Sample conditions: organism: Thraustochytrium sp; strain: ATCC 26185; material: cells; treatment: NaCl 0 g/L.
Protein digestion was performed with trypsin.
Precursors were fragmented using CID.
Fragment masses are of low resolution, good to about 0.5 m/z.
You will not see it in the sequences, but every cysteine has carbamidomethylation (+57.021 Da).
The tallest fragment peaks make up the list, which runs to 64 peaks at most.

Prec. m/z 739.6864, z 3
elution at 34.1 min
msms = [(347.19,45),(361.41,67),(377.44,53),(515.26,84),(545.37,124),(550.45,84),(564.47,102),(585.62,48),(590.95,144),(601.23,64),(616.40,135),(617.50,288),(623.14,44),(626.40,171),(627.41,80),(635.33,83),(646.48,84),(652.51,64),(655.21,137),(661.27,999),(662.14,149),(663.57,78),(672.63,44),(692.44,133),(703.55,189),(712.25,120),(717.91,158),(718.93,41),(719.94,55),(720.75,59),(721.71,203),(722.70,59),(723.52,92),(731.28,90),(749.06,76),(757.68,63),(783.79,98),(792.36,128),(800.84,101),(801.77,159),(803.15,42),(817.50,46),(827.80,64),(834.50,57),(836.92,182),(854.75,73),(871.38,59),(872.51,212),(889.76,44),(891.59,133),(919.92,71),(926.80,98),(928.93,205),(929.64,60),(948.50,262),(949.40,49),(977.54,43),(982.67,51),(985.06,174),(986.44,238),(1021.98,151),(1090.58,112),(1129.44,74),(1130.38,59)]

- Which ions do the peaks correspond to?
  545.37 y_5
616.40 y_6 +A
703.55 y_7 +S
891.59 y_9 +GM
948.50 y_10 +G
1090.58 y_12 +AA
871.38 y_19²⁺
985.06 y_21²⁺ +VQ
564.47 b_11²⁺
635.33 b_13²⁺ +AA
836.92 b_18²⁺
872.51 b_19²⁺ +A
928.93 b_20²⁺ +L
986.44 b_21²⁺ +D
1021.98 b_22²⁺ +A
590.95 b_12-H2O²⁺
626.40 b_13-H2O²⁺
977.54 b_21-H2O²⁺
692.44 y_15²⁺ or b_15²⁺
792.36 y_17²⁺ or b_17-H2O²⁺
949.40 y_10+i

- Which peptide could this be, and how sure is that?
  * M[Oxidation]TVQSAAEHGVAAGGMSAALDAR (near certain)